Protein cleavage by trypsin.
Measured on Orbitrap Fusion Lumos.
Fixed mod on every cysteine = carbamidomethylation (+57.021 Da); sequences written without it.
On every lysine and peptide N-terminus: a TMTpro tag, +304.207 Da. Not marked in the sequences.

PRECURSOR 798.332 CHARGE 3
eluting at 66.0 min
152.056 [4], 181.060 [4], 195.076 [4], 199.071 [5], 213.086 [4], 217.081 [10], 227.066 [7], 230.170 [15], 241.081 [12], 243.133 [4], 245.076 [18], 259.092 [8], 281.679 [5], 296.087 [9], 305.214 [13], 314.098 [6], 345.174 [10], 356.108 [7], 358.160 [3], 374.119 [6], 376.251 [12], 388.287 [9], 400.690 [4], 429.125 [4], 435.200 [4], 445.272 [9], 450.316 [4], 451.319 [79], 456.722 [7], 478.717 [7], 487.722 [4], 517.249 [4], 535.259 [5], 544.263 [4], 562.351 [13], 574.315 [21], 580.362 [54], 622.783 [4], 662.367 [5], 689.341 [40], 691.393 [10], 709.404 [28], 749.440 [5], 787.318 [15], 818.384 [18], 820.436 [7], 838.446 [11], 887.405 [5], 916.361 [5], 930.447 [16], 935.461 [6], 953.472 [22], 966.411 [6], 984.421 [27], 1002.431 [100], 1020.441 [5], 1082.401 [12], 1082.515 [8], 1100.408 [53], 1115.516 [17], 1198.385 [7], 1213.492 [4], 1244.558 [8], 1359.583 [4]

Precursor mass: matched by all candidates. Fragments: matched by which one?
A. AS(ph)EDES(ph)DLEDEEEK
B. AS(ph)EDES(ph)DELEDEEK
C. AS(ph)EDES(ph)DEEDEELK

Answer: A

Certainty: near certain, 99%
Interpreted peaks:
m/z 451.32: y1
m/z 580.36: y2
m/z 1100.41: b7-H3PO4
m/z 689.34: b4-H3PO4
m/z 709.40: y3
m/z 953.47: y5
m/z 574.32: b3-H3PO4
m/z 818.38: b5-H3PO4
m/z 245.08: int. ED
m/z 787.32: b4
m/z 562.35: y2-H2O
m/z 305.21: cleaved tag
m/z 241.08: int. EE-H2O
m/z 376.25: b1
m/z 838.45: y4
m/z 691.39: y3-H2O
m/z 217.08: int. ED-CO
m/z 445.27: b2-H3PO4
m/z 259.09: int. EE
m/z 1082.52: y6
m/z 820.44: y4-H2O
m/z 227.07: int. ED-H2O
m/z 356.11: int. EDE-H2O
m/z 1198.39: b7
m/z 935.46: y5-H2O
m/z 374.12: int. EDE
m/z 916.36: b5
m/z 281.68: y2-H2O++
m/z 1213.49: b8-H3PO4
m/z 243.13: int. LE
m/z 358.16: int. DLE